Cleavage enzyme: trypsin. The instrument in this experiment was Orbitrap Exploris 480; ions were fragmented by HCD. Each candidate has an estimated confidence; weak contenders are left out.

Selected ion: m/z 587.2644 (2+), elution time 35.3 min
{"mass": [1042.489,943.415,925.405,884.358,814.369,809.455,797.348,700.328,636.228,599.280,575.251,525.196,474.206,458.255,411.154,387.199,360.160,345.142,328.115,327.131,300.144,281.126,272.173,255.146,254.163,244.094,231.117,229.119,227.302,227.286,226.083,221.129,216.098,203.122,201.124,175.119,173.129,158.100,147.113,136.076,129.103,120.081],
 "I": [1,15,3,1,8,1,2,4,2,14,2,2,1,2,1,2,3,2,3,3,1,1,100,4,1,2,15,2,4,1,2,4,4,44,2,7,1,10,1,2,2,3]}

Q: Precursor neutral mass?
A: A neutral mass of 1172.514 Da follows from (m/z − 1.00728) × 2.

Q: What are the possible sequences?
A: MVENTPDDPR
Est. probability: 0.99

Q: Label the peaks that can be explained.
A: 272.173 (y2) | 203.122 (a2) | 943.415 (y8) | 231.117 (b2) | 599.280 (y5) | 814.369 (y7) | 175.119 (y1) | 255.146 (y2-NH3) | 216.098 (int. NT) | 700.328 (y6) | 360.160 (b3) | 328.115 (int. PDD) | 925.405 (y8-H2O) | 327.131 (int. ENT-H2O) | 345.142 (int. ENT) | 575.251 (b5) | 244.094 (int. EN) | 226.083 (int. EN-H2O) | 229.119 (int. VE) | 387.199 (y3) | 201.124 (int. VE-CO) | 797.348 (y7-NH3) | 1042.489 (y9) | 300.144 (y5^2) | 254.163 (y2-H2O) | 474.206 (b4)

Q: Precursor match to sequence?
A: Against the calculated m/z of 587.2639, the error is +0.9 ppm.

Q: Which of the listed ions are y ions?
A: y1, y2, y3, y5, y6, y7, y8 and y9.

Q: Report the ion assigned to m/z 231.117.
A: m/z 231.117 is labelled b2, which refers to the first 2 residues (MV), charge 1+.

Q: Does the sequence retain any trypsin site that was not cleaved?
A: No.